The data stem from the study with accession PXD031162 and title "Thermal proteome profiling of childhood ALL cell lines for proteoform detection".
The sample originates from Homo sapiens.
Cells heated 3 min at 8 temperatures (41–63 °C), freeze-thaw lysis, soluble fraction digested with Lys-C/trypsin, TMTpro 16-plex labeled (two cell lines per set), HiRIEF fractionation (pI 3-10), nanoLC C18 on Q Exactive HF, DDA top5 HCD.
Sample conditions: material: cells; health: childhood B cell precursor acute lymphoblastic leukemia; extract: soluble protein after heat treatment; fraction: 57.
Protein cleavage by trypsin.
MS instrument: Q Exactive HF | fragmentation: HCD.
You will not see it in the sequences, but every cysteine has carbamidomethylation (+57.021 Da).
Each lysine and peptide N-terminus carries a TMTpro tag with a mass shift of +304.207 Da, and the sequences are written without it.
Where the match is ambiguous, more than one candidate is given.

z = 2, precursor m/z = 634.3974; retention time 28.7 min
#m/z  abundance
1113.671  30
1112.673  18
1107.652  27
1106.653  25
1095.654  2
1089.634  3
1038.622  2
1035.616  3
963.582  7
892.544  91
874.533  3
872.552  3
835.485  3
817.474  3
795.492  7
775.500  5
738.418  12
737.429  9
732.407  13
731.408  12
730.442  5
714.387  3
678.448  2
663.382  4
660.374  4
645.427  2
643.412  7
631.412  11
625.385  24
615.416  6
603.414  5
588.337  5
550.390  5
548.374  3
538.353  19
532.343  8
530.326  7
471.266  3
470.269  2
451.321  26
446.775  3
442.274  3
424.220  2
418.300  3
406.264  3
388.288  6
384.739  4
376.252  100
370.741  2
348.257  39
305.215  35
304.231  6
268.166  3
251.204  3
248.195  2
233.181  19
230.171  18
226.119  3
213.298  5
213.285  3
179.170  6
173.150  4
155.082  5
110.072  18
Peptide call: APGLSSK (confident)
Modifications: only the fixed ones
Monoisotopic mass: 1266.7793 Da
Error: +0.8 ppm
Matched intensity: 53%
Bonds covered: 6 of 6
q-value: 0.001
Measured neutral mass: 1266.780 Da
Order not shown by the fragments: none
Marked peaks:
451.321: y1
538.353: y2
625.385: y3
795.492: y5
892.544: y6
446.775: y6²⁺
376.252: b1
530.326: b3
643.412: b4
730.442: b5
817.474: b6
874.533: y6-H2O
348.257: a1
615.416: a4
155.082: int PG
268.166: int PGL
305.215: intact tag
Probably co-isolated: LNVHM(+15.99)NPPQVK (3+), giving b2 532.343, y2 550.390, b3 631.412, y3 678.448, y4 775.500, y5 872.552